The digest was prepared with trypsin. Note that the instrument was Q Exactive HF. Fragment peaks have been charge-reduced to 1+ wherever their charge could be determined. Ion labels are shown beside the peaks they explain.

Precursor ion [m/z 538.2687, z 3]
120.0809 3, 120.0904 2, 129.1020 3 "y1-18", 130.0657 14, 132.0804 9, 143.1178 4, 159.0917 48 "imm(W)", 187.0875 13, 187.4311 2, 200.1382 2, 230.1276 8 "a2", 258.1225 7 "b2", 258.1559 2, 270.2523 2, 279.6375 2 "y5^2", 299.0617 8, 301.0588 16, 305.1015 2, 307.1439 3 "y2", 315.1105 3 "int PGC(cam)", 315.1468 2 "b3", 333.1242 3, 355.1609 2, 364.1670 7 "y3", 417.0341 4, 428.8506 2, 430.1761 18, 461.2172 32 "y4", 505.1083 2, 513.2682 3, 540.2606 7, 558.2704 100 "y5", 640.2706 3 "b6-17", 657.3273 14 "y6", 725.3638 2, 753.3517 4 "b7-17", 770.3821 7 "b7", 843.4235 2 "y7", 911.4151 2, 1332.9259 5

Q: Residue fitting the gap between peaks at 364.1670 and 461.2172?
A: A gap of 97.0502 fits proline (P), residue mass 97.0528.

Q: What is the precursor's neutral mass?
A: 1611.784 Da, from (m/z − 1.00728) × 3.

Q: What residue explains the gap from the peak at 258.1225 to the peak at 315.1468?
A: Gap of 57.0243 observed, consistent with residue mass 57.0215 for glycine (G).

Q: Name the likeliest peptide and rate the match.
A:
#1 AWGIDNIWVPPGC(cam)K, probability 0.99

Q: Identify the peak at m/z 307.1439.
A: m/z 307.1439 is identified as y2, representing the last 2 residues (CK), charge 1+.

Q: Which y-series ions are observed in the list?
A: y2, y3, y4, y5, y6 and y7.